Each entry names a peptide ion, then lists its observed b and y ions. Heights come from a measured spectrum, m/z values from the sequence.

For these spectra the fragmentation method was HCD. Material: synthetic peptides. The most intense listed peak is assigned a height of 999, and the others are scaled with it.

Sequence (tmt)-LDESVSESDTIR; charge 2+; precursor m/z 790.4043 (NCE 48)
175.1190(999) [y1]
389.2507(689) [y3]
458.2812(669) [b2]
674.3558(500) [b4]
587.3238(360) [b3]
343.2543(220) [b1]
288.2030(170) [y2]
773.4243(140) [b5]
591.3097(130) [y5]
860.4563(100) [b6]
1122.5273(60) [y10]
504.2776(40) [y4]
807.3843(40) [y7]
993.4847(40) [y9]
1191.5579(40) [b9]
989.4989(30) [b7]
720.3522(20) [y6]
906.4527(20) [y8]
1237.5543(20) [y11]

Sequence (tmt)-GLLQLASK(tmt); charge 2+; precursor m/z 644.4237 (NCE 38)
641.4184(999) [b4]
400.2757(789) [b2]
534.3448(679) [y3]
513.3598(669) [b3]
647.4290(639) [y4]
463.3078(500) [y2]
376.2757(450) [y1]
754.5024(450) [b5]
287.1917(440) [b1]
775.4875(360) [y5]
825.5396(300) [b6]
888.5716(300) [y6]
912.5716(120) [b7]
1001.6556(70) [y7]

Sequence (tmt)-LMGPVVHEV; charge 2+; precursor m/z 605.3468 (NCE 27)
546.8073(999) [b8++]
482.2860(689) [b7++]
826.5058(440) [b6]
384.1878(380) [y3]
727.4374(170) [b5]
483.2562(60) [y4]
343.2543(30) [b1]
474.2948(30) [b2]
531.3162(30) [b3]
963.5647(30) [b7]
247.1288(10) [y2]

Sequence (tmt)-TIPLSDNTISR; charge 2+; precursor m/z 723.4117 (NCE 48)
331.2179(999) [b1]
590.3256(490) [y5]
444.3019(480) [b2]
175.1190(430) [y1]
262.1510(120) [y2]
705.3526(80) [y6]
1002.5214(70) [y9]
375.2350(60) [y3]
654.4388(60) [b4]
476.2827(50) [y4]
792.3846(50) [y7]
856.4977(40) [b6]
541.3547(30) [b3]
741.4708(20) [b5]
905.4687(20) [y8]
1115.6055(20) [y10]

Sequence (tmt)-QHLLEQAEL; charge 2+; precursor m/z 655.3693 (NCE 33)
489.7821(999) [b6++]
525.3007(569) [b7++]
425.7528(360) [b5++]
589.8220(260) [b8++]
608.3718(230) [b3]
495.2877(210) [b2]
721.4558(200) [b4]
850.4984(200) [b5]
361.2315(190) [b4++]
978.5570(70) [b6]
358.2288(50) [b1]
1049.5941(40) [b7]
132.1019(20) [y1]
261.1445(20) [y2]
332.1816(20) [y3]
460.2402(20) [y4]

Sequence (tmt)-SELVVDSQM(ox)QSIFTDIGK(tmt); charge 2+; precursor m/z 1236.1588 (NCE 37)
658.3973(999) [b4]
559.3289(959) [b3]
872.4927(809) [b6]
546.3813(789) [y3]
433.2972(659) [y2]
446.2448(589) [b2]
757.4657(430) [b5]
909.5243(420) [y6]
762.4559(320) [y5]
376.2757(260) [y1]
661.4082(250) [y4]
1109.6404(160) [y8]
317.2022(150) [b1]
959.5247(130) [b7]
1087.5833(120) [b8]
1022.6083(110) [y7]
1237.6990(60) [y9]
1599.8250(40) [y12]

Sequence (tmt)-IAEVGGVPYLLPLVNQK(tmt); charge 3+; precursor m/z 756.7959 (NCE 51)
756.4453(999) [b6]
543.3340(639) [b3]
343.2543(360) [b1]
699.4238(340) [b5]
855.5137(340) [b7]
414.2914(270) [b2]
376.2757(230) [y1]
642.4024(230) [b4]
618.3773(180) [y3]
504.3343(120) [y2]
717.4457(90) [y4]
927.5825(50) [y6]
830.5297(30) [y5]
952.5665(20) [b8]
1115.6299(10) [b9]

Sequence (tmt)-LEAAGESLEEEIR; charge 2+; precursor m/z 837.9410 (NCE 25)
288.2030(999) [y2]
472.2969(549) [b2]
1387.6791(529) [b11]
343.2543(490) [b1]
175.1190(410) [y1]
546.2882(380) [y4]
800.4351(380) [b6]
1203.5852(340) [y11]
1129.5939(320) [b9]
1332.6278(320) [y12]
614.3711(300) [b4]
875.4469(290) [y7]
543.3340(280) [b3]
1061.5110(250) [y9]
417.2456(230) [y3]
1258.6365(210) [b10]
1132.5481(200) [y10]
1500.7631(160) [b12]
1000.5513(120) [b8]
887.4672(110) [b7]
671.3926(70) [b5]
1004.4895(50) [y8]

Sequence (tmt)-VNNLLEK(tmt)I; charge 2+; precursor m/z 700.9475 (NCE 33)
635.4002(999) [b7++]
329.2386(669) [b1]
489.3598(529) [y2]
1072.6564(460) [y7]
670.4086(380) [b4]
731.4865(380) [y4]
618.4024(350) [y3]
912.5352(350) [b6]
557.3245(280) [b3]
783.4926(280) [b5]
443.2816(180) [b2]
844.5705(170) [y5]
958.6135(170) [y6]

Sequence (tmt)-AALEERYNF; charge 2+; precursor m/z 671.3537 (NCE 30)
614.3711(999) [b4]
728.3362(719) [y5]
588.8141(569) [b8++]
450.2610(559) [b6++]
301.2073(450) [b1]
743.4137(300) [b5]
485.3285(290) [b3]
372.2444(280) [b2]
599.2936(250) [y4]
1041.5000(200) [y8]
280.1292(150) [y2]
531.7927(120) [b7++]
970.4629(110) [y7]
166.0863(60) [y1]
857.3788(60) [y6]
443.1925(40) [y3]